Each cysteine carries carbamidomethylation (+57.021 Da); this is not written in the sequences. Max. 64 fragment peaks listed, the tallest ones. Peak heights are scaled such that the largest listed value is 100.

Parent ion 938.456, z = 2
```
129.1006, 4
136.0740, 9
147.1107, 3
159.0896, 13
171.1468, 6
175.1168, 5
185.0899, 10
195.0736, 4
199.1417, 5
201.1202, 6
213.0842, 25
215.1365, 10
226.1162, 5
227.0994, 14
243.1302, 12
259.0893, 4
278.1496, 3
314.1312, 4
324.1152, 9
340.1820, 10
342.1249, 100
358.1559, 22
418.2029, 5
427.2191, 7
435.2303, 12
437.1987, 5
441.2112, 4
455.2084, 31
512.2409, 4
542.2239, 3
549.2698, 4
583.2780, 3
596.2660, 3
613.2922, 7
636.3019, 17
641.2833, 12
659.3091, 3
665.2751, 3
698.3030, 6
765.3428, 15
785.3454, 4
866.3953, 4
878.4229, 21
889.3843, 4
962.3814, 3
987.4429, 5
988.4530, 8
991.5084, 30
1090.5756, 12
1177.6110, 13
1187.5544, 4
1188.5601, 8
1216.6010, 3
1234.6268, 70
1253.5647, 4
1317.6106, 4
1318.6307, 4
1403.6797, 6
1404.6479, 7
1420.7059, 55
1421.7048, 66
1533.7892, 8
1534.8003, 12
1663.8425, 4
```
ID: DPELWGSVLLESNPYR as its M+1 isotope [90%]
PTMs: none; Molecular formula: C85H127N21O27; Calculated mass: 1873.9210 Da; Matched intensity: 81%; Cleavages seen: 13 of 15
Annotation:
```
129.1006, 4 = ?
136.0740, 9 = imm(Y)
147.1107, 3 = ?
159.0896, 13 = imm(W)
171.1468, 6 = ?
175.1168, 5 = y1
185.0899, 10 = a2
195.0736, 4 = b2-H2O
199.1417, 5 = ?
201.1202, 6 = ?
213.0842, 25 = b2
215.1365, 10 = int EL-CO
226.1162, 5 = ?
227.0994, 14 = int PE
243.1302, 12 = int EL
259.0893, 4 = ?
278.1496, 3 = ?
314.1312, 4 = a3
324.1152, 9 = b3-H2O
340.1820, 10 = int PEL
342.1249, 100 = b3
358.1559, 22 = ?
418.2029, 5 = y3-NH3
427.2191, 7 = ?
435.2303, 12 = y3
437.1987, 5 = b4-H2O
441.2112, 4 = ?
455.2084, 31 = b4
512.2409, 4 = ?
542.2239, 3 = ?
549.2698, 4 = y4
583.2780, 3 = int PELWG
596.2660, 3 = ?
613.2922, 7 = a5
636.3019, 17 = y5
641.2833, 12 = b5
659.3091, 3 = ?
665.2751, 3 = ?
698.3030, 6 = b6
765.3428, 15 = y6
785.3454, 4 = ?
866.3953, 4 = b8-H2O
878.4229, 21 = y7
889.3843, 4 = ?
962.3814, 3 = ?
987.4429, 5 = ?
988.4530, 8 = ?
991.5084, 30 = y8
1090.5756, 12 = y9
1177.6110, 13 = y10
1187.5544, 4 = ?
1188.5601, 8 = ?
1216.6010, 3 = ?
1234.6268, 70 = y11
1253.5647, 4 = ?
1317.6106, 4 = ?
1318.6307, 4 = ?
1403.6797, 6 = y12-NH3
1404.6479, 7 = ?
1420.7059, 55 = y12
1421.7048, 66 = y12 isotope
1533.7892, 8 = y13
1534.8003, 12 = y13 isotope
1663.8425, 4 = ?
```

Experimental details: organism=Homo sapiens. Proteins were proteolysed with trypsin. The fragmentation method was HCD.